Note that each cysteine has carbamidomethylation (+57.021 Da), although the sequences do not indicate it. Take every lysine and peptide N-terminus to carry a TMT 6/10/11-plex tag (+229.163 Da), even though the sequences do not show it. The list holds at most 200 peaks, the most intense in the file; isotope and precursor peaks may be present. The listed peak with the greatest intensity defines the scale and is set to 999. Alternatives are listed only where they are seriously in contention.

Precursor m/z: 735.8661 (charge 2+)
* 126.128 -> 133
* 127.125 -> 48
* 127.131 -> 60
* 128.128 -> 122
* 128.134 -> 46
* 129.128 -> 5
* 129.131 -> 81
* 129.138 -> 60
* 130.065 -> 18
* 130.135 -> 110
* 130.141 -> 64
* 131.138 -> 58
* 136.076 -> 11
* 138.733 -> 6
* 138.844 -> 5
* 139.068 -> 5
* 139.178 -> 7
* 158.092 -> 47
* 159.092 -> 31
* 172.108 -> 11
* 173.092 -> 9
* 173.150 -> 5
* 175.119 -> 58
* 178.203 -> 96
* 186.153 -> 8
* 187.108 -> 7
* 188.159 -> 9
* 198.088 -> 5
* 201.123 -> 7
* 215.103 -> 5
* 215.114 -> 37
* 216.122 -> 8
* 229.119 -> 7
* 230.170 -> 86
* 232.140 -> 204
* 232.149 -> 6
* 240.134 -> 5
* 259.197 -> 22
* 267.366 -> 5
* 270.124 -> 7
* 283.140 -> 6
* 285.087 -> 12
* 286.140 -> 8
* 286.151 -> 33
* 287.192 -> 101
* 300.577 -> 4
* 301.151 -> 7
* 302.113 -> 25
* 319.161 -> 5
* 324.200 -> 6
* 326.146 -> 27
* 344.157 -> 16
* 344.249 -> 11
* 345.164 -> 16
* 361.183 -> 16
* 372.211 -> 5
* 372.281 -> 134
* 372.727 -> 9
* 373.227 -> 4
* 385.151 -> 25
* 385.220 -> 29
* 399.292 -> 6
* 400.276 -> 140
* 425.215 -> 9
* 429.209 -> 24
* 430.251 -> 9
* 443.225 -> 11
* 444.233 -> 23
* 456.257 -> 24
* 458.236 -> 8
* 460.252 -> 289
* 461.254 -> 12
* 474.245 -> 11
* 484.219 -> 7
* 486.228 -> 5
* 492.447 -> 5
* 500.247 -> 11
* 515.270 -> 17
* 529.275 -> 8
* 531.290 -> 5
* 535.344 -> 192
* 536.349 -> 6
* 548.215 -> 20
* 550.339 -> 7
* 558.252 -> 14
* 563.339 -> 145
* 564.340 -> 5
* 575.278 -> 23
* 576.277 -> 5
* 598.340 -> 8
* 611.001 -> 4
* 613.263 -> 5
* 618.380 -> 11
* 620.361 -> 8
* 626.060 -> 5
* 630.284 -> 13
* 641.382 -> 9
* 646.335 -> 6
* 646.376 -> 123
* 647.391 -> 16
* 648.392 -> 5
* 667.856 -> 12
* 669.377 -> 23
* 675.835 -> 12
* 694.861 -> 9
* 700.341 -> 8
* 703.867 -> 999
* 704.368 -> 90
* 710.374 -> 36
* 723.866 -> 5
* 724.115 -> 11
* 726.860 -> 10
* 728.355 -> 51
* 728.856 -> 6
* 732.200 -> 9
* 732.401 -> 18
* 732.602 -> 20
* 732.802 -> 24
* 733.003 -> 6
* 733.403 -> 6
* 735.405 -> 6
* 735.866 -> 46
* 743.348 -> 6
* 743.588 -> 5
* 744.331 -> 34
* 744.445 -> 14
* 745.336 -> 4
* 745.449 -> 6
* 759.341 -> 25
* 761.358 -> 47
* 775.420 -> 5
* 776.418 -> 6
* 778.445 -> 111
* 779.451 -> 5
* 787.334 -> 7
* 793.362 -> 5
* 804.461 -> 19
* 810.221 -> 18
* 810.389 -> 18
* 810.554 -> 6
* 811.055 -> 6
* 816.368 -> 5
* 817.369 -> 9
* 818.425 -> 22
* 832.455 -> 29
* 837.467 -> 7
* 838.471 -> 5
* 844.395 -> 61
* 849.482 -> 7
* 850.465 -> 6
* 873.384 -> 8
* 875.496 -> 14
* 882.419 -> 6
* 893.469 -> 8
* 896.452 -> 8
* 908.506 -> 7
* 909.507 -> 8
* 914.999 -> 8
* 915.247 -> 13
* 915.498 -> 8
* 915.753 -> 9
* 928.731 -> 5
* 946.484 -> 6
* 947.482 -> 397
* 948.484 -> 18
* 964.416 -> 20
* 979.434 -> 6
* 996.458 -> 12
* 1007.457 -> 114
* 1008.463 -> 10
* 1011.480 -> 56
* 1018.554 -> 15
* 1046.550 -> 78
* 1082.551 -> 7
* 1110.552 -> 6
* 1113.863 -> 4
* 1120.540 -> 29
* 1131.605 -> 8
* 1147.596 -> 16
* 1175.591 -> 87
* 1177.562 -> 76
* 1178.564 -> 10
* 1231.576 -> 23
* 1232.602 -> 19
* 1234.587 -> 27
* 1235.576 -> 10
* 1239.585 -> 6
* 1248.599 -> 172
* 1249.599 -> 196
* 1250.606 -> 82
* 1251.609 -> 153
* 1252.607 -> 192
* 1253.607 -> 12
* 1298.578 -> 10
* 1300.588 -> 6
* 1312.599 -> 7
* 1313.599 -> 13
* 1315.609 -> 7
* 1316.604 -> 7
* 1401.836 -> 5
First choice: GIYM[Oxidation]WDVEGR, 0.99
Chemical formula: C63[13C]4H100N15[15N]O19S
Calculated monoisotopic mass: 1469.7176 Da
Matched intensity: 66%
Bonds covered: 9 of 9
Order not shown by the fragments: none
Fragment assignments: y1 +R 175.119; y2 +G 232.140; y3 +E 361.183; y4 +V 460.252; y5 +D 575.278; y6 +W 761.358; b1 +G 287.192; b2 +I 400.276; b3 +Y 563.339; b4 +M[Oxidation] 710.374; b5 +W 896.452; b6 +D 1011.480; b7 +V 1110.552; b8 +E 1239.585; y1-NH3 158.092; y2-NH3 215.114; y3-NH3 344.157; y4-NH3 443.225; y5-NH3 558.252; y6-H2O 743.348; y6-NH3 744.331; y7-CH4SO 844.395; y8-CH4SO 1007.457; y9-CH4SO 1120.540; b4-CH4SO 646.376; b5-CH4SO 832.455; b6-CH4SO 947.482; b7-CH4SO 1046.550; b8-CH4SO 1175.591; a1 259.197; a2 372.281; a3 535.344; a7 1082.551; precursor-CH4SO^2 703.867; precursor-H2O^2 726.860; precursor^2 735.866; int. VEG 286.140; int. M[Oxidation]WDV 548.215; immonium Y 136.076; immonium W 159.092; cleaved tag 230.170; reporter ion 126.128; reporter ion 127.125; reporter ion 127.131; reporter ion 128.128; reporter ion 128.134; reporter ion 129.128; reporter ion 129.131; reporter ion 129.138; reporter ion 130.135; reporter ion 130.141; reporter ion 131.138; y4 M+1 461.254; a3 M+1 536.349; b3 M+1 564.340; y5 M+1 576.277; precursor-CH4SO^2 M+1 704.368; y6-NH3 M+1 745.336; b6-CH4SO M+1 948.484; y8-CH4SO M+1 1008.463

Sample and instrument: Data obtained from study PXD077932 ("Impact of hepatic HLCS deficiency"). The sample under study is from Mus musculus. Conditions of this sample: run type: fraction series; material: liver; genotype: Hlcs floxed; time: 24 h fasted; tmt mix: eGFP-injected control and iCre-injected Hlcs liver knockout; fraction: 1. Protein cleavage by trypsin. Instrument and fragmentation method: Orbitrap Fusion Lumos, HCD.